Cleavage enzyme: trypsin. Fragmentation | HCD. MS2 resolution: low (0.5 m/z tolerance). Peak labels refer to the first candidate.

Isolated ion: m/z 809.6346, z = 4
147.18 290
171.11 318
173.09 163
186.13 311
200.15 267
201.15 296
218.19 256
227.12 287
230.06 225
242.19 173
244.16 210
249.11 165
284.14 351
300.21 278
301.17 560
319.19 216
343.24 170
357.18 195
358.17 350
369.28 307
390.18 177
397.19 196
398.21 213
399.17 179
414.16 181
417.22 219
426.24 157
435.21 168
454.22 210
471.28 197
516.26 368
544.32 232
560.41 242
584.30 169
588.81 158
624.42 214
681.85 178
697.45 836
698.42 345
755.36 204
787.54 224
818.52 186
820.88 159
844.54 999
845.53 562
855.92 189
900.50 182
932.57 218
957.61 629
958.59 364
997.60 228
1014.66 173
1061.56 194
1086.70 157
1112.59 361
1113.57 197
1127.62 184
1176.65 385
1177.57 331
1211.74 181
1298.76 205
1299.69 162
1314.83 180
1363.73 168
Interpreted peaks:
b7 844.54
b6 697.45
b8 957.61
b7 isotope 845.53
b2 301.17
y11 1176.65
b8 isotope 958.59
b6 isotope 698.42
y11 isotope 1177.57
b1 186.13
y2-NH3 201.15
y1 147.18
y2 218.19
y9 932.57
y3 319.19
y6 624.42
b3 398.21
y14^2+ 755.36
y10 1061.56
y8 818.52
b11 1314.83
y13^2+ 681.85
y4 390.18
b5 584.30
y11^2+ 588.81
Proposed peptide: [Carbamidomethyl]-KDPEGLFLQDNIVAEFSVDENGHM[Oxidation]SATAK (0.65); else anything else (0.35)